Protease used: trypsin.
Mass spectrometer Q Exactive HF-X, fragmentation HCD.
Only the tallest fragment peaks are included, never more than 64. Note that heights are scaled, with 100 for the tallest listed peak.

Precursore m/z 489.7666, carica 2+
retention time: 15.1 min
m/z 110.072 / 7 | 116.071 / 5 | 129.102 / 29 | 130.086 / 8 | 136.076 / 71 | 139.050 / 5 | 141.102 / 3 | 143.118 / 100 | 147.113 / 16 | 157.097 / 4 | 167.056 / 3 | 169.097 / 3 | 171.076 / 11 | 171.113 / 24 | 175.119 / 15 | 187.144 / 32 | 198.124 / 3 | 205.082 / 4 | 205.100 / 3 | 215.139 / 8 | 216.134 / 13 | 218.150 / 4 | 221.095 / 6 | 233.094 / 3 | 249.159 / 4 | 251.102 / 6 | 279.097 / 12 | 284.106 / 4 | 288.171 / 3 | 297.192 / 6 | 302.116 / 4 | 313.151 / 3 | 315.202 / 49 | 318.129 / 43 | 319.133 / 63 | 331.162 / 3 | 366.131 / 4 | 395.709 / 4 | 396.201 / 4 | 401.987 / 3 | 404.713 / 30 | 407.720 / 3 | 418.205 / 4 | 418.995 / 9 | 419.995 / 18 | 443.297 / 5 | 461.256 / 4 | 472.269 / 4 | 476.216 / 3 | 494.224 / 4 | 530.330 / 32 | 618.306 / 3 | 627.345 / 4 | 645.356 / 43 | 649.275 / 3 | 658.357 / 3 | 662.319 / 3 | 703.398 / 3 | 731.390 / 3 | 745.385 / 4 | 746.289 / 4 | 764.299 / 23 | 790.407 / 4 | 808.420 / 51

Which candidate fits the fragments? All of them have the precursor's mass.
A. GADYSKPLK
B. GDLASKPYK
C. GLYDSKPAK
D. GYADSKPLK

GLYDSKPAK, listed as C. The matched b and y ions number 2 for A, 2 for B, 10 for C and 3 for D.

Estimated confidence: 0.99
Peak assignments:
147.113  y1
218.150  y2
315.202  y3
443.297  y4
530.330  y5
645.356  y6
808.420  y7
404.713  y7++
461.256  y8++
171.113  b2
129.102  y1-H2O
130.086  y1-NH3
297.192  y3-H2O
627.345  y6-H2O
790.407  y7-H2O
395.709  y7-H2O++
396.201  y7-NH3++
143.118  a2
141.102  internal PA-CO
169.097  internal PA
198.124  internal SK-H2O
216.134  internal SK
251.102  internal YD-CO
279.097  internal YD
313.151  internal DSK-H2O
331.162  internal DSK
366.131  internal YDS
494.224  internal YDSK
136.076  imm Y